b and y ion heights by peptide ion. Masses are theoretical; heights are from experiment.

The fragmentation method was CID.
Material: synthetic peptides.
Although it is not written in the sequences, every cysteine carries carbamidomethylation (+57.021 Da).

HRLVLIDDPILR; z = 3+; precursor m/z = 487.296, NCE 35
175.119 7 y1
201.147 3 y3++
204.129 2 b3++
249.674 24 y4++
253.664 14 b4++
288.203 8 y2
294.167 6 b2
307.187 5 y5++
310.206 51 b5++
364.701 2 y6++
366.748 80 b6++
401.287 16 y3
407.251 5 b3
421.243 9 y7++
424.261 85 b7++
477.785 18 y8++
481.775 15 b8++
498.340 100 y4
506.320 30 b4
527.319 2 y9++
530.301 8 b9++
583.861 3 y10++
586.843 7 b10++
613.367 36 y5
619.404 66 b5
643.385 5 b11++
661.911 4 y11++
728.394 65 y6
732.488 10 b6
841.478 13 y7
847.515 5 b7
954.562 3 y8
962.542 8 b8

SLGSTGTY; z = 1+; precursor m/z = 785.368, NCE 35
258.145 2 b3
283.129 6 y2
340.150 4 y3
345.177 4 b4
441.198 32 y4
446.225 20 b5
503.246 20 b6
528.230 18 y5
585.251 100 y6
604.294 74 b7
698.336 4 y7

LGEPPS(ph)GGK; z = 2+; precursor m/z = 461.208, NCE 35
171.113 25 b2
261.156 2 y3
263.107 2 y5++
300.155 57 b3
311.633 4 y6++
376.155 4 y7++
397.208 5 b4
404.665 2 y8++
428.154 7 y4
494.261 1 b5
525.207 10 y5
622.260 100 y6
751.302 2 y7
808.324 8 y8

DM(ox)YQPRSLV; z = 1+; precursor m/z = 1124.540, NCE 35
554.192 7 b4
571.356 7 y5
699.415 1 y6
807.345 3 b6
862.478 7 y7
894.377 2 b7
1007.461 6 b8
1009.514 100 y8

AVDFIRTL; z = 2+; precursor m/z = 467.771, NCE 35
171.113 24 b2
233.150 11 y2
286.140 16 b3
382.719 5 y6++
389.251 25 y3
402.224 5 b7++
432.253 2 y7++
433.208 15 b4
502.335 29 y4
546.292 13 b5
649.403 24 y5
702.393 14 b6
764.430 100 y6
803.441 7 b7

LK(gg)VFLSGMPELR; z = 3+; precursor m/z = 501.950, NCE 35
175.119 2 y1
257.653 35 y4++
288.203 6 y2
323.173 4 y5++
351.684 2 y6++
356.229 3 b2
358.229 4 b5++
395.200 5 y7++
401.745 5 b6++
417.246 5 y3
430.255 9 b7++
451.742 2 y8++
455.298 3 b3
495.776 5 b8++
514.298 100 y4
544.302 1 b9++
574.810 2 y10++
602.366 3 b4
608.823 2 b10++
645.339 6 y5
665.365 1 b11++
695.879 2 y11++
702.360 6 y6
715.450 7 b5
789.392 3 y7
802.482 3 b6
859.504 20 b7
990.544 7 b8

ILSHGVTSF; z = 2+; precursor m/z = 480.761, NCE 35
166.086 88 y1
226.137 3 b4++
227.175 20 b2
253.118 73 y2
304.182 2 b6++
314.207 11 b3
324.161 5 y6++
354.166 50 y3
367.677 5 y7++
398.222 91 b8++
424.219 48 y8++
451.266 12 b4
453.234 20 y4
508.288 3 b5
510.256 6 y5
607.356 100 b6
647.315 12 y6
708.404 97 b7
734.347 73 y7
795.436 88 b8
847.431 6 y8

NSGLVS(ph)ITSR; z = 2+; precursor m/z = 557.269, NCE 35
175.119 99 y1
202.082 38 b2
259.104 35 b3
262.151 49 y2
322.144 27 y5++
363.199 55 y3
371.678 5 y6++
372.188 60 b4
428.220 24 y7++
456.731 22 y8++
471.256 55 b5
476.283 39 y4
500.247 65 y9++
638.255 9 b6
643.281 86 y5
742.349 100 y6
751.339 11 b7
852.386 20 b8
855.434 15 y7
912.455 35 y8
939.418 7 b9
999.487 2 y9

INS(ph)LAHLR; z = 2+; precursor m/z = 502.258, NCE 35
175.119 24 y1
228.134 35 b2
248.653 4 y4++
288.203 38 y2
305.195 3 y5++
388.694 36 y6++
395.133 20 b3
415.202 5 b7++
425.262 72 y3
445.716 100 y7++
496.299 81 y4
579.254 2 b5
609.383 62 y5
716.313 15 b6
776.381 48 y6
829.397 16 b7
890.424 6 y7

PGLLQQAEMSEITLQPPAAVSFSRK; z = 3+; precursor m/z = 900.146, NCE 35
268.166 1 b3
381.250 3 b4
390.246 2 y3
397.730 2 y7++
433.248 2 y8++
481.775 6 y9++
509.308 5 b5
530.301 52 y10++
537.314 2 y4
594.330 3 y11++
624.346 9 y5
637.367 8 b6
650.872 4 y12++
701.396 9 y13++
708.404 9 b7
723.415 7 y6
757.938 5 y14++
794.452 8 y7
822.459 6 y15++
837.446 14 b8
865.489 9 y8
865.975 5 y16++
931.496 9 y17++
962.542 17 y9
968.487 11 b9
996.017 9 y18++
1031.536 18 y19++
1055.519 6 b10
1059.595 100 y10
1095.565 17 y20++
1159.594 19 y21++
1184.562 19 b11
1187.653 20 y11
1216.136 8 y22++
1272.678 3 y23++
1276.662 3 b24++
1297.646 14 b12
1300.737 7 y12
1301.189 6 y24++
1398.693 6 b13
1401.785 4 y13
1511.777 2 b14
1639.836 10 b15

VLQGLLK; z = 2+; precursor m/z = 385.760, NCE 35
147.113 6 y1
213.160 33 b2
260.197 4 y2
279.684 2 y5++
336.226 2 y6++
341.218 8 b3
373.281 3 y3
430.302 18 y4
511.324 4 b5
558.361 100 y5
624.408 4 b6
671.445 11 y6